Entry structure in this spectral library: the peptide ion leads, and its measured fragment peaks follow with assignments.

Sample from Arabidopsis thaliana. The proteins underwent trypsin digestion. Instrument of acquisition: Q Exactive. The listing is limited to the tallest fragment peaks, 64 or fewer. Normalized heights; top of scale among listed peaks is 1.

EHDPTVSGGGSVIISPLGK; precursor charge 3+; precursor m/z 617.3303
    120.082=0.19
    129.103=0.20 (y1-H2O)
    136.076=0.22
    145.098=0.23
    147.113=0.14 (y1)
    173.093=0.15
    173.129=0.08
    183.150=0.12
    185.166=0.43 (VI-CO internal)
    187.109=0.40 (y2-NH3)
    187.145=0.27
    204.136=0.36 (y2)
    213.161=0.23 (VI internal)
    215.104=0.57
    215.140=0.07
    232.141=0.07
    241.095=0.07
    243.135=0.07
    263.104=0.08
    267.108=0.16 (b2)
    299.173=0.19
    314.172=0.35
    317.221=0.08 (y3)
    327.203=0.16
    358.164=0.08
    364.127=0.18 (b3-H2O)
    382.137=0.24 (b3)
    398.239=0.08
    414.273=0.95 (y4)
    434.227=0.08
    450.248=0.15
    501.306=0.82 (y5)
    502.316=0.25
    503.717=0.13 (b11-H2O²⁺)
    539.301=0.27
    544.215=0.17
    547.306=0.08
    558.843=0.15
    562.227=0.08 (b5-H2O)
    580.236=0.15 (b5)
    607.293=0.08
    614.391=1.00 (y6)
    653.340=0.21
    661.293=0.19 (b6-H2O)
    679.316=0.89 (b6)
    724.374=0.42
    727.475=0.93 (y7)
    743.432=0.16
    748.325=0.07 (b7-H2O)
    766.343=0.08 (b7)
    808.361=0.55
    826.538=0.19 (y8)
    833.478=0.10
    837.457=0.19
    908.505=0.08
    921.446=0.59
    988.409=0.07
    1006.430=0.37 (b11-H2O)
    1020.519=0.08
    1022.543=0.33
    1024.435=0.18 (b11)
    1060.598=0.30
    1105.489=0.13 (b12-H2O)
    1123.505=0.16 (b12)
Estimated confidence: 99%

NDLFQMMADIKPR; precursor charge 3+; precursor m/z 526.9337
    120.082=1.00 (immonium F)
    129.103=0.22
    136.077=0.11
    143.046=0.10
    157.062=0.06
    165.103=0.28
    167.046=0.09
    167.082=0.07
    175.120=0.15 (y1)
    184.073=0.25
    184.109=0.09
    185.057=0.14
    187.091=0.07
    199.183=0.06
    201.124=0.15 (DL-CO internal)
    202.083=0.30 (a2)
    213.052=0.07 (b2-NH3)
    214.101=0.07
    229.120=0.08 (DL internal)
    230.079=0.66 (b2)
    232.112=0.08
    233.166=0.13
    235.093=0.09
    255.146=0.06 (y2-NH3)
    257.180=0.09 (y4²⁺)
    259.108=0.11
    272.173=0.47 (y2)
    276.136=0.45 (FQ internal)
    281.113=0.06
    284.126=0.09
    308.126=0.08
    309.109=0.06
    317.111=0.06
    318.113=0.07 (MAD internal)
    319.173=0.08
    326.137=0.08 (b3-NH3)
    343.163=0.33 (b3)
    350.212=0.07 (y6²⁺)
    358.177=0.08
    374.123=0.08
    386.173=0.07
    389.220=0.08 (LFQ internal)
    400.269=0.28 (y3)
    407.178=0.10 (FQM internal)
    415.734=0.12 (y7²⁺)
    432.258=0.10
    481.254=0.12 (y8²⁺)
    513.354=0.63 (y4)
    514.231=0.06
    536.278=0.24 (y9-H2O²⁺)
    536.775=0.30 (y9-NH3²⁺)
    601.299=0.07
    618.365=0.10
    618.817=0.07 (y10²⁺)
    628.382=0.37 (y5)
    699.420=0.65 (y6)
    756.406=0.06
    830.461=0.77 (y7)
    889.541=0.09
    961.503=0.74 (y8)
    964.495=0.06
    1072.535=0.12 (y9-NH3)
    1089.563=0.17 (y9)
    1090.552=0.07
Estimated confidence: 99%